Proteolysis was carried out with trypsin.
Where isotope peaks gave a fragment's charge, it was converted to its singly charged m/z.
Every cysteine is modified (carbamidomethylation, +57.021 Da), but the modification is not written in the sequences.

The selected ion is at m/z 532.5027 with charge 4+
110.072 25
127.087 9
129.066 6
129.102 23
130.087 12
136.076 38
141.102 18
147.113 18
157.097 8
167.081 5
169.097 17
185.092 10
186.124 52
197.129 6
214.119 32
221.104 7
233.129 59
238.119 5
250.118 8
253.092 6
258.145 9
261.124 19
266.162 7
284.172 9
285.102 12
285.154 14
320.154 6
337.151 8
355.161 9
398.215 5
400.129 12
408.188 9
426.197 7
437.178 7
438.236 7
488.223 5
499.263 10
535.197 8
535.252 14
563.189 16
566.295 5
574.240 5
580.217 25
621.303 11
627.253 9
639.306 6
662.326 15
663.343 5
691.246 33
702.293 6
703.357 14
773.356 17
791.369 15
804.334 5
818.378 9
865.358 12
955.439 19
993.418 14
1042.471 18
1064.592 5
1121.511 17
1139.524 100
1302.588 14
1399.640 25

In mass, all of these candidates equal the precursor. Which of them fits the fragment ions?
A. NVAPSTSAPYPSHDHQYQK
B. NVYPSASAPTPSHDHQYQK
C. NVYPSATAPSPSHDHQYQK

Choice A (NVAPSTSAPYPSHDHQYQK). The matched b and y ions number 12 for A, 9 for B and 10 for C.

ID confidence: very strong
Peaks accounted for: 110.072 H immonium; 129.102 y1-18; 130.087 y1-17; 136.076 Y immonium; 141.102 AP-28 internal; 147.113 y1; 157.097 PS-28 internal; 167.081 PS-18 internal; 169.097 AP internal; 185.092 PS internal; 186.124 a2; 214.119 b2; 233.129 PY-28 internal; 253.092 HD internal; 258.145 y2-17; 261.124 PY internal; 285.154 b3; 437.178 PSHD internal; 438.236 y3; 566.295 y4; 574.240 PSHDH internal; 639.306 b7-18; 702.293 PSHDHQ internal; 703.357 y5; 818.378 y6; 955.439 y7; 1042.471 y8; 1121.511 y9-18; 1139.524 y9; 1302.588 y10; 1399.640 y11